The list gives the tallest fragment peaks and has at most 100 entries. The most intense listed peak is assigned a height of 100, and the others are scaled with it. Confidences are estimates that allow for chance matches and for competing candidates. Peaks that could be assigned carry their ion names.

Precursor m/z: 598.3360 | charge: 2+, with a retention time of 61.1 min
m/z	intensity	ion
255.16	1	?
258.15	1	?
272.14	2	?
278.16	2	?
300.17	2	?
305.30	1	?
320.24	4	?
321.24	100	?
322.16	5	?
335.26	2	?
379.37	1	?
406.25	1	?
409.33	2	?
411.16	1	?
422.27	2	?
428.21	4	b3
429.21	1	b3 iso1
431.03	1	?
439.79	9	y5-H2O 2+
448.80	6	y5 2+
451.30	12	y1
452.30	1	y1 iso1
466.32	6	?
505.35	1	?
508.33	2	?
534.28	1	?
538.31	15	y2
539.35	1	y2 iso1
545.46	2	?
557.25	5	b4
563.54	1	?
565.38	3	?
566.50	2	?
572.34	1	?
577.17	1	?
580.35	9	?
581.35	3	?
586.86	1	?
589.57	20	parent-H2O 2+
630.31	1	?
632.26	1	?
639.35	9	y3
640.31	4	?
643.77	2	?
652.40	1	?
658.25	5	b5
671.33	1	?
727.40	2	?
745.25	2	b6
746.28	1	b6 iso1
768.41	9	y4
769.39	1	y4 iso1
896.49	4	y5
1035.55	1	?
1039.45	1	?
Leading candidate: WLQETSK[TMTpro]
Reliability: 99%
Mods: a TMTpro tag on K7; Error: +0.4 ppm; Share of listed intensity explained: 37%; Taxon: Homo sapiens; Measured neutral mass: 1194.657 Da

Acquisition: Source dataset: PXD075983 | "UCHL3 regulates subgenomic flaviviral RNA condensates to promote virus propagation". Species of origin: Homo sapiens. Experimental condition: strain: HEK293; material: streptavidin pulldown of cell lysate; extract: biotinylated proteins (BASU proximity labelling, streptavidin enrichment); mixed conditions: ZIKV sfRNA-BoxB or control RNA motif, Zika virus or mock infection. The proteins underwent trypsin digestion. Tandem mass spectra were obtained on Q Exactive HF by means of CID fragmentation. Fragment m/z values are accurate only to about 0.5.